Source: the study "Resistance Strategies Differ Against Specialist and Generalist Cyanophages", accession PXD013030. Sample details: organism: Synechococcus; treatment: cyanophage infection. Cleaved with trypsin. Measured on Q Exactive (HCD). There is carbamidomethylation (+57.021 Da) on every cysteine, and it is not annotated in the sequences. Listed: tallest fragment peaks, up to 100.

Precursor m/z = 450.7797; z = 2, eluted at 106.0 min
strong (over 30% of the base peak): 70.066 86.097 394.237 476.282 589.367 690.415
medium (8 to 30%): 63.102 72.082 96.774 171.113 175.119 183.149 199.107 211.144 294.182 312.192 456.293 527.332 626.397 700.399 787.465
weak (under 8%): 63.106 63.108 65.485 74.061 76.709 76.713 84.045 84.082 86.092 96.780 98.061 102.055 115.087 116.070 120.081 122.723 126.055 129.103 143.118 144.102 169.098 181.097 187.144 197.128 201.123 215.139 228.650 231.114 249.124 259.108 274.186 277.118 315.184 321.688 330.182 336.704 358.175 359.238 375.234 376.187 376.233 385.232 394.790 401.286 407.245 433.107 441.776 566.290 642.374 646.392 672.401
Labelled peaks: 175.12 y1 | 274.19 y2 | 375.23 y3 | 476.28 y4 | 589.37 y5 | 690.42 y6 | 787.47 y7 | 394.24 y7^2 | 211.14 b2 | 312.19 b3 | 672.40 y6-H2O | 336.70 y6-H2O^2 | 385.23 y7-H2O^2 | 294.18 b3-H2O | 183.15 a2 | 441.78 precursor-H2O^2 | 171.11 internal-PT-CO | 181.10 internal-PT-H2O | 187.14 internal-TL-CO | 197.13 internal-TL-H2O | 199.11 internal-PT | 201.12 internal-TV | 215.14 internal-TL | 70.07 immonium P | 72.08 immonium V | 74.06 immonium T | 86.10 immonium L/I
Top candidate: LPTLTTVR
Estimated probability: 99%
Mods: none
Formula: C40H73N11O12
Precursor mass error: +0.9 ppm
Share of listed intensity explained: 77%
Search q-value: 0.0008